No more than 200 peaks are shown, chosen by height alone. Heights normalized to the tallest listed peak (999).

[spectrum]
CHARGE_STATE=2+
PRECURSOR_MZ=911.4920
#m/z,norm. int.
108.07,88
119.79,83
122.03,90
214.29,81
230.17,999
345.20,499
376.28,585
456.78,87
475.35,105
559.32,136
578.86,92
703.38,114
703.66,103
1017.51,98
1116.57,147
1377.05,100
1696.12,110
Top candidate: (+229.16)-DLTSGLGENAC(+57.02)VK(+229.16) - 99%
Calculated monoisotopic mass: 1820.9708 Da
Matched intensity: 73%
Source protein: E3 ubiquitin-protein ligase UBR3 (UBR3, Q6ZT12)
Position in protein: 278-290
Fragment matches: cleaved tag 230.17, y1 376.28, b1 345.20, b9 1116.57, b3 559.32, b5 703.38, y2 475.35

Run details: Sample from Homo sapiens. Sample details: material: secretome (cell culture supernatant). Digestion of the proteins employed trypsin. MS/MS acquired on Q Exactive.